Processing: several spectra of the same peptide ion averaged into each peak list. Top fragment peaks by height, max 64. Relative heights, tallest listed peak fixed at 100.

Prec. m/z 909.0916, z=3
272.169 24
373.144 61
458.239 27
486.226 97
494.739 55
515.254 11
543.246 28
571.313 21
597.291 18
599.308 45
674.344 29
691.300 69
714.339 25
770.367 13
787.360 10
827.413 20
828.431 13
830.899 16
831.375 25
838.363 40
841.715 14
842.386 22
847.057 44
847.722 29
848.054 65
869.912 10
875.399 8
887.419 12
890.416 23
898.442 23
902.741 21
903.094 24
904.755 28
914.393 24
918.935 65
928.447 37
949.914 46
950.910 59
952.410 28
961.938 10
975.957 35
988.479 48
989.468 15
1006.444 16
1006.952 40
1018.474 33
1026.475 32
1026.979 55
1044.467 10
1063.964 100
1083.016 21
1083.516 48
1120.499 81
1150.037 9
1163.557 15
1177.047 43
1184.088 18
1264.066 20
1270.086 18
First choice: GEWLIDIAPHYYDLSNFPSC(cam)EAK [very high, 99%]
Elemental formula: C125H177N29O38S
Share of listed intensity explained: 46%
Cleavages seen: 11 of 22
Assigned peaks:
272.169 24 none
373.144 61 b(3)
458.239 27 a(4)
486.226 97 b(4)
494.739 55 none
515.254 11 none
543.246 28 none
571.313 21 a(5)
597.291 18 none
599.308 45 b(5)
674.344 29 none
691.300 69 y(6)
714.339 25 b(6)
770.367 13 none
787.360 10 b(13)(2+)
827.413 20 b(7)
828.431 13 none
830.899 16 none
831.375 25 none
838.363 40 y(7)
841.715 14 none
842.386 22 none
847.057 44 y(21)(3+)
847.722 29 none
848.054 65 none
869.912 10 none
875.399 8 none
887.419 12 b(15)(2+)
890.416 23 none
898.442 23 b(8)
902.741 21 none
903.094 24 prec-H2O(3+)
904.755 28 none
914.393 24 y(15)(2+)
918.935 65 none
928.447 37 none
949.914 46 y(16)(2+)
950.910 59 none
952.410 28 y(8)
961.938 10 none
975.957 35 none
988.479 48 none
989.468 15 none
1006.444 16 y(17)(2+)
1006.952 40 none
1018.474 33 none
1026.475 32 none
1026.979 55 none
1044.467 10 none
1063.964 100 y(18)(2+)
1083.016 21 none
1083.516 48 none
1120.499 81 y(19)(2+)
1150.037 9 none
1163.557 15 none
1177.047 43 y(20)(2+)
1184.088 18 none
1264.066 20 none
1270.086 18 y(21)(2+)

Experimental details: Sample from Zea mays. Precursor fragmentation: CID.